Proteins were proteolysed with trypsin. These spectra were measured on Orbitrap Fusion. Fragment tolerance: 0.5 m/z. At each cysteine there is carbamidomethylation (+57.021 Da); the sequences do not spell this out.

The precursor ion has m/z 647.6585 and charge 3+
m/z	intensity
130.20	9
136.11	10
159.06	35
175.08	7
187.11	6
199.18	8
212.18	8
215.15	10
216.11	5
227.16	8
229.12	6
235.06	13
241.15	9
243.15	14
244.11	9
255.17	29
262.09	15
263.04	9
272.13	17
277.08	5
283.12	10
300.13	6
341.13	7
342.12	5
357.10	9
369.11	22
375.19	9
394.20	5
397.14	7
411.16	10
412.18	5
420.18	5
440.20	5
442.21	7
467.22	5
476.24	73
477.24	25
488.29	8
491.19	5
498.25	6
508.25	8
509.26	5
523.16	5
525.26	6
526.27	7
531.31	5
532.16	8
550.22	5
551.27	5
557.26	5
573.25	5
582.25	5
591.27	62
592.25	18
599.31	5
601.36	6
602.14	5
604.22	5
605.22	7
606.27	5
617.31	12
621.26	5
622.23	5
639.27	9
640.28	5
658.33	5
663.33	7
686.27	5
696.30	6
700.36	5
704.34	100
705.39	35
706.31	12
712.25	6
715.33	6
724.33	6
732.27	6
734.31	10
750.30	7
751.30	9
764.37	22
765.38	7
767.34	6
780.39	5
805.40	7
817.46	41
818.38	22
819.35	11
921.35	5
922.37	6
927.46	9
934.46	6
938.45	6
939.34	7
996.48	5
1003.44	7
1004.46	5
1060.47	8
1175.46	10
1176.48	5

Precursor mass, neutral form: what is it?
1939.954 Da, calculated as (m/z − 1.00728) × 3.

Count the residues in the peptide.
Its length is 17 residues.

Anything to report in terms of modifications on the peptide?
None to report.

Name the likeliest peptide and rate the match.
LENPNAQNGWILDGFPR 99%

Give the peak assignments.
| m/z | ion |
|---|---|
| 175.08 | y1 |
| 272.13 | y2 |
| 476.24 | y4 |
| 591.27 | y5 |
| 704.34 | y6 |
| 817.46 | y7 |
| 1003.44 | y8 |
| 1060.47 | y9 |
| 243.15 | b2 |
| 357.10 | b3 |
| 639.27 | b6 |
| 767.34 | b7 |
| 938.45 | b9 |
| 255.17 | y2-17 |
| 573.25 | y5-18 |
| 550.22 | b5-18 |
| 551.27 | b5-17 |
| 621.26 | b6-18 |
| 622.23 | b6-17 |
| 750.30 | b7-17 |
| 215.15 | a2 |
| 159.06 | immonium W |
| 477.24 | y4+i |
| 592.25 | y5+i |
| 705.39 | y6+i |
| 818.38 | y7+i |

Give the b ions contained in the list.
b2, b3, b6, b7 and b9.

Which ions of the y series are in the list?
y1, y2, y4, y5, y6, y7, y8 and y9.